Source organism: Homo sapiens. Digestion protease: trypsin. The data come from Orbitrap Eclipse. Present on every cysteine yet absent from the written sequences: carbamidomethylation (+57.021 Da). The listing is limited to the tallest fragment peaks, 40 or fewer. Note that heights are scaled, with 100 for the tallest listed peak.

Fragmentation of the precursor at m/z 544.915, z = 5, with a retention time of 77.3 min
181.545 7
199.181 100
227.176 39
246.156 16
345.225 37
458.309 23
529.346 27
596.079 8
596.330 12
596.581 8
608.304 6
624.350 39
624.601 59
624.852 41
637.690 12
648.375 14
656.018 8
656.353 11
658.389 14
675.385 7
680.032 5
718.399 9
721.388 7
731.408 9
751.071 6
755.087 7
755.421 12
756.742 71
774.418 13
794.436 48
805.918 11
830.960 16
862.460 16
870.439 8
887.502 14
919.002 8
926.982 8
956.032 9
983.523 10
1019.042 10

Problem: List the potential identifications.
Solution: {"LIILDEIHLLHDDRGPVLEALVAR": "very high"}

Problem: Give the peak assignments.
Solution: y2+ (246.156); y3+ (345.225); y4+ (458.309); y5+ (529.346); y6+ (658.389); y12++ (648.375); y14++ (774.418); y15++ (830.960); y16++ (887.502); y17++ (956.032); y17+++ (637.690); y18+++ (675.385); y19+++ (718.399); y20+++ (756.742); y21+++ (794.436); b2+ (227.176); b19+++ (731.408); b20+++ (755.087); a2+ (199.181); b20+++ 13C (755.421)

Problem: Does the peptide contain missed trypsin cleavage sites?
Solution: Missed sites: 1, after R14.